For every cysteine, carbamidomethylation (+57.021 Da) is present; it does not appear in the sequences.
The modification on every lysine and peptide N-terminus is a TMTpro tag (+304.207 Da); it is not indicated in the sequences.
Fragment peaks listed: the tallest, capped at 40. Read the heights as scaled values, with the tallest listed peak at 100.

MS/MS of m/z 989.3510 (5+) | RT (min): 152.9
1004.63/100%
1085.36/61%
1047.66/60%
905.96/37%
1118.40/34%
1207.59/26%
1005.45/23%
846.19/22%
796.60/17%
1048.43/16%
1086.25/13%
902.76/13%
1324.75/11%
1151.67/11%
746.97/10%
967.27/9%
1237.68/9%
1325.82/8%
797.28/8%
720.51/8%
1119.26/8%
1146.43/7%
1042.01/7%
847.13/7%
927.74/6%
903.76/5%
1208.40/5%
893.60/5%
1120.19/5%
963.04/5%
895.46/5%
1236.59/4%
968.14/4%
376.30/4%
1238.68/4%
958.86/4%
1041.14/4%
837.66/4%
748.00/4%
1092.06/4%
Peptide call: AFGPSETNESPAVVLEPPVVSMEVSEPHILETLKPATK, probability 90%
Mods: only the fixed ones
Calculated monoisotopic mass: 4941.6871 Da
Explained intensity: 63%
Observed mass: 4941.719 Da
Stretches of unproven order: F2-E6, T7-E9, P11-A12, P17-K34, P35-K38
Assignments:
1004.63/100% y22+++
1085.36/61% y24+++
1047.66/60% y23+++
905.96/37% ?
1118.40/34% y25+++
1207.59/26% ?
1005.45/23% ?
846.19/22% b14++
796.60/17% b13++
1048.43/16% ?
1086.25/13% ?
902.76/13% b15++
1324.75/11% b10
1151.67/11% ?
746.97/10% b12++
967.27/9% b16++
1237.68/9% b9
1325.82/8% b10 iso1
797.28/8% ?
720.51/8% y4
1119.26/8% ?
1146.43/7% ?
1042.01/7% ?
847.13/7% ?
927.74/6% ?
903.76/5% ?
1208.40/5% ?
893.60/5% b6
1120.19/5% ?
963.04/5% ?
895.46/5% ?
1236.59/4% ?
968.14/4% ?
376.30/4% b1
1238.68/4% b9 iso1
958.86/4% ?
1041.14/4% ?
837.66/4% ?
748.00/4% ?
1092.06/4% ?

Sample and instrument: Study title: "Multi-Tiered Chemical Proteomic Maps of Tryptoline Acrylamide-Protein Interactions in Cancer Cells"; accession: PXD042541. The sample material stems from Homo sapiens. Experimental condition: strain: Ramos; material: cells. The proteins underwent trypsin digestion. These are CID spectra. Fragments were measured at unit resolution, so match them within 0.5 m/z.